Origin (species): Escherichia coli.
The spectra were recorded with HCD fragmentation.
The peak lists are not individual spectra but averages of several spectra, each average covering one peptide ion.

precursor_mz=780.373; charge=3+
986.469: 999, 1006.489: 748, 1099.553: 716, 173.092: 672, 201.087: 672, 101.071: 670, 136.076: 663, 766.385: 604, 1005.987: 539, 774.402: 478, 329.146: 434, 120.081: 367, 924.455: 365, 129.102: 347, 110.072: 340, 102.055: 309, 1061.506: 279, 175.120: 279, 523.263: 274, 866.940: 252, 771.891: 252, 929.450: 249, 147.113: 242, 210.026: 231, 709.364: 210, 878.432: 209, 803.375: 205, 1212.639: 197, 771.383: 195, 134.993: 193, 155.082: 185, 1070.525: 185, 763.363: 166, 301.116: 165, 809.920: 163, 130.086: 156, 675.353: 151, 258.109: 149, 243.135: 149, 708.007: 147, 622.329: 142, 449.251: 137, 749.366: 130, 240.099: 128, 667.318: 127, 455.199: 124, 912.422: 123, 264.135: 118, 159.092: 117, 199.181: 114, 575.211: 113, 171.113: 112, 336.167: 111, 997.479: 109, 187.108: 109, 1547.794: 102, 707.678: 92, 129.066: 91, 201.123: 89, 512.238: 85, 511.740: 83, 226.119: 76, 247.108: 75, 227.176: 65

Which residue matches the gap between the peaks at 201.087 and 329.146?
Gap: 128.059 | Match: glutamine (Q) | Residue mass: 128.059

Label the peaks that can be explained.
Q immonium 101.071
E immonium 102.055
H immonium 110.072
F immonium 120.081
Y immonium 136.076
LG internal 171.113
a2+ 173.092
y1+ 175.120
SV internal 187.108
IL-CO internal 199.181
b2+ 201.087
IL internal 227.176
EQ-H2O internal 240.099
EQ internal 258.109
DNA internal 301.116
b3+ 329.146
PTH internal 336.167
PTHI internal 449.251
y4+ 523.263
y5+ 622.329
y12++ 675.353
y6+ 709.364
y7+ 766.385
y14++ 774.402
y15++ 809.920
y16++ 866.940
y8-NH3+ 912.422
y17++ 924.455
y8+ 929.450
y9+ 986.469
y18-NH3++ 997.479
y18++ 1005.987
y18++ 13C 1006.489
y19-NH3++ 1061.506
y10+ 1099.553
y11+ 1212.639
y14+ 1547.794

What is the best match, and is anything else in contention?
AEQYDNAPTHILGYGSVFNSR
Estimated confidence: firm, 99%

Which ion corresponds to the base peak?
m/z 986.469 is y9+: the last 9 residues (GYGSVFNSR), charge 1+.